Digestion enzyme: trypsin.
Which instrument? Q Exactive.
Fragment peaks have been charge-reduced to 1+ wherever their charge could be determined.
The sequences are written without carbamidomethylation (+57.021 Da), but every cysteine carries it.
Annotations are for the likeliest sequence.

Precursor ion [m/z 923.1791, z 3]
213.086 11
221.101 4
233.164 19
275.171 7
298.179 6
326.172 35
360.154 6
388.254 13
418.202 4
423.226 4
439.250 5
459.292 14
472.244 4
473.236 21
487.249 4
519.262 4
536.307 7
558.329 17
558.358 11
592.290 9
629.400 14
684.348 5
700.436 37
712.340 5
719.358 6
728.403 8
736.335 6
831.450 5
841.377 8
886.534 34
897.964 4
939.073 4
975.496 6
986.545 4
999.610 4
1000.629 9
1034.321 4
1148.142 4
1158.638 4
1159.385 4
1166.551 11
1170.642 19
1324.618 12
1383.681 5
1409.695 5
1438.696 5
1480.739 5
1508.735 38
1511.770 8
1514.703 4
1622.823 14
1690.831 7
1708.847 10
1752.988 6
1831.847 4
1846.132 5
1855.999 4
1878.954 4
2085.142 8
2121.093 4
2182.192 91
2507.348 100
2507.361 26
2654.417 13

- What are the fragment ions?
  y3 +GAK at 275.171 | y4 +L at 388.254 | y5 +A at 459.292 | y6 +V at 558.358 | y7 +A at 629.400 | y8 +A at 700.436 | y10 +SV at 886.534 | y11 +I at 999.610 | y21(2+) at 986.545 | y22 +I at 2085.142 | y23 +P at 2182.192 | y24(2+) +I at 1148.142 | y26 +PD at 2507.348 | y27 +F at 2654.417 | b4 at 473.236 | b21-H2O at 2121.093 | a2 at 233.164 | PD internal at 213.086 | PDI internal at 326.172 | FPD internal at 360.154 | PDIP internal at 423.226 | PDIPI internal at 536.307

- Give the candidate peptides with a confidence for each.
  1. LFPDIPIGYSGHETGIAISVAAVALGAK (confident, 99%)